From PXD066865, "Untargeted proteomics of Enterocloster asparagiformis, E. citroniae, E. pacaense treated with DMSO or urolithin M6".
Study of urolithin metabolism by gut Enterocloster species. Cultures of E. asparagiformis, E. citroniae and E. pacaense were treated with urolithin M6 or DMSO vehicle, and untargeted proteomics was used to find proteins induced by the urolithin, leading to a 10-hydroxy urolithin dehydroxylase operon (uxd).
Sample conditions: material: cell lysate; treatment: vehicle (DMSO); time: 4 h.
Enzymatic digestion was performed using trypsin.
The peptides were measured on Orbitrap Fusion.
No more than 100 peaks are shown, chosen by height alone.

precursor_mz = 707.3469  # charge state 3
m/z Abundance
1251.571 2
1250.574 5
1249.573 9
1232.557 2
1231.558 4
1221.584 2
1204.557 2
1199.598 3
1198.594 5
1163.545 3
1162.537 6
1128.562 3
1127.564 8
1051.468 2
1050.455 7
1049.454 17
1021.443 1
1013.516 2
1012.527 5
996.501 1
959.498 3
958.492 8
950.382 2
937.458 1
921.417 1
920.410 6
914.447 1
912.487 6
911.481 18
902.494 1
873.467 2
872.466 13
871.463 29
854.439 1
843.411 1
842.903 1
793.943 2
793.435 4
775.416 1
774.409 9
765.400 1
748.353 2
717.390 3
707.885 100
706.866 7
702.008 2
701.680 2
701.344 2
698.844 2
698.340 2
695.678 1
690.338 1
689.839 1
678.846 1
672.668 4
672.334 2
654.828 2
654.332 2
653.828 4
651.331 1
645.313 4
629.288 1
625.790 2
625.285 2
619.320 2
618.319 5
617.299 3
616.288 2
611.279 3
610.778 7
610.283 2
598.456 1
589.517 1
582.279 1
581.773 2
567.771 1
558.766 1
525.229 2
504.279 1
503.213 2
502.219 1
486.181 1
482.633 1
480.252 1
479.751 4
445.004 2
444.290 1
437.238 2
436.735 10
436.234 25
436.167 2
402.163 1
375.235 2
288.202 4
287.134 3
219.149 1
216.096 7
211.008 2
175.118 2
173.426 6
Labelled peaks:
175.118 → y1
375.235 → y3
504.279 → y4
618.319 → y5
717.390 → y6
774.409 → y7
871.463 → y8
436.234 → y8^2
958.492 → y9
479.751 → y9^2
937.458 → y17^2
920.410 → b8
1049.454 → b9
525.229 → b9^2
1162.537 → b10
581.773 → b10^2
1249.573 → b11
625.285 → b11^2
854.439 → y8-17
1231.558 → b11-18
616.288 → b11-18^2
219.149 → a2
701.344 → prec-18^3
436.735 → y8^2 isotope
437.238 → y8^2 2nd isotope
480.252 → y9^2 isotope
582.279 → b10^2 isotope
619.320 → y5 isotope
625.790 → b11^2 isotope
701.680 → prec-18^3 isotope
702.008 → prec-18^3 2nd isotope
775.416 → y7 isotope
872.466 → y8 isotope
873.467 → y8 2nd isotope
921.417 → b8 isotope
959.498 → y9 isotope
1050.455 → b9 isotope
1163.545 → b10 isotope
1232.557 → b11-18 isotope
1250.574 → b11 isotope
1251.571 → b11 2nd isotope
ID: VFTREN[Deamidated]GDELSPGVNETVR
Confidence: probable, 95%
Elemental formula: C89H142N26O34
Matched intensity: 44%
Measured neutral mass: 2119.019 Da
Order taken from the database: V1-F2, T3-D8, T17-V18